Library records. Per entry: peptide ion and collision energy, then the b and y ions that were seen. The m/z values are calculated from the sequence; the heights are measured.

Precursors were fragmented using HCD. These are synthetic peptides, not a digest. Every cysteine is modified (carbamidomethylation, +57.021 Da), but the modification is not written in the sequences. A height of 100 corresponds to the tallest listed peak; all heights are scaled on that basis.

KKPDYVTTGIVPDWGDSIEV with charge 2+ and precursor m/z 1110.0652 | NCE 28
{247.129, 4} "y2"
{257.197, 6} "b2"
{469.277, 6} "b4"
{619.293, 4} "y6"
{707.882, 4} "b13++"
{731.409, 12} "b6"
{800.922, 8} "b14++"
{805.373, 17} "y7"
{829.433, 4} "b15++"
{832.456, 6} "b7"
{886.946, 19} "b16++"
{930.462, 29} "b17++"
{933.504, 10} "b8"
{987.004, 44} "b18++"
{990.525, 4} "b9"
{1017.452, 88} "y9"
{1051.526, 54} "b19++"
{1103.609, 38} "b10"
{1116.521, 21} "y10"
{1202.678, 100} "b11"
{1414.758, 8} "b13"

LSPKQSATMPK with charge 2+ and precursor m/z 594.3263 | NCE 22
{201.123, 4} "b2"
{244.166, 13} "y2"
{375.206, 1} "y3"
{494.268, 100} "y9++"
{537.784, 10} "y10++"
{554.330, 2} "b5"
{634.323, 3} "y6"
{762.381, 6} "y7"
{944.487, 7} "b9"
{987.529, 8} "y9"

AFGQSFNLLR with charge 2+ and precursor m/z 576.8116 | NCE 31
{175.119, 12} "y1"
{219.113, 28} "b2"
{276.134, 5} "b3"
{288.203, 9} "y2"
{401.287, 6} "y3"
{404.193, 1} "b4"
{439.248, 2} "y7++"
{515.330, 13} "y4"
{541.293, 2} "y9++"
{662.398, 22} "y5"
{749.430, 67} "y6"
{877.489, 14} "y7"
{934.510, 100} "y8"
{1081.579, 2} "y9"

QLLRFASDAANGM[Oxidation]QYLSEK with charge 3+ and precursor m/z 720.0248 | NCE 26
{147.113, 20} "y1"
{242.150, 13} "b2"
{276.155, 16} "y2"
{363.187, 100} "y3"
{466.253, 38} "b8++"
{476.271, 38} "y4"
{486.229, 15} "y8++"
{501.772, 71} "b9++"
{537.291, 27} "b10++"
{543.250, 35} "y9++"
{578.769, 13} "y10++"
{594.312, 11} "b11++"
{622.823, 16} "b12++"
{639.335, 36} "y5"
{658.404, 2} "b5"
{696.340, 11} "b13++"
{729.441, 15} "b6"
{760.370, 9} "b14++"
{767.393, 45} "y6"
{816.473, 5} "b7"
{824.370, 2} "y15++"
{841.901, 13} "b15++"
{898.443, 5} "b16++"
{931.500, 36} "b8"
{941.959, 4} "b17++"
{958.962, 18} "y17++"
{971.450, 76} "y8"
{1002.537, 49} "b9"
{1015.504, 2} "y18++"
{1073.574, 60} "b10"
{1085.493, 71} "y9"
{1156.530, 16} "y10"
{1187.617, 15} "b11"
{1227.567, 5} "y11"
{1391.674, 4} "b13"